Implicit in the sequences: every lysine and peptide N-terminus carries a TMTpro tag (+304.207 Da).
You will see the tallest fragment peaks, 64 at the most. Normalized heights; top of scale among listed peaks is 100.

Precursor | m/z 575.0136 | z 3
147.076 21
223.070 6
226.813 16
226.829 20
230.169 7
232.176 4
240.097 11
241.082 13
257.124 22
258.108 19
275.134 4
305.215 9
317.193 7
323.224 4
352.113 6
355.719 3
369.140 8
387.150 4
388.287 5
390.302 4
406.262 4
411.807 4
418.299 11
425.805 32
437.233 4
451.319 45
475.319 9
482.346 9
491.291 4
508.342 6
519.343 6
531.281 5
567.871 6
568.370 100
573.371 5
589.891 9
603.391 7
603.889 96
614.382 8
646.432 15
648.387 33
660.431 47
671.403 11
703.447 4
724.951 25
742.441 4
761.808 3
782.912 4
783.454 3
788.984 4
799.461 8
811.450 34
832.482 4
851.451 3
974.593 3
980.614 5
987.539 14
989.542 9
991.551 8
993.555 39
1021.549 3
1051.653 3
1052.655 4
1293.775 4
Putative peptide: IKIGDALEQQ (0.99)
Modified residues: only the fixed ones
Molecular formula: C64[13C]14H133N15[15N]4O23
Calculated monoisotopic mass: 1722.0173 Da
Share of listed intensity explained: 48%
Backbone bonds with an ion: 8 of 9
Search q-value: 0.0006
Neutral mass: 1722.019 Da
Annotation: 568.370 -> b5²⁺, 603.889 -> b6²⁺, 660.431 -> b7²⁺, 425.805 -> b2²⁺, 724.951 -> b8²⁺, 257.124 -> y2-H2O, 147.076 -> y1, 258.108 -> y2-NH3, 418.299 -> b1, 305.215 -> tag ion, 482.346 -> b3²⁺, 275.134 -> y2, 788.984 -> b9²⁺, 387.150 -> y3-NH3, 390.302 -> a1

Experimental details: The protein sample was treated with trypsin for digestion. What were the spectra measured on? Orbitrap Fusion Lumos.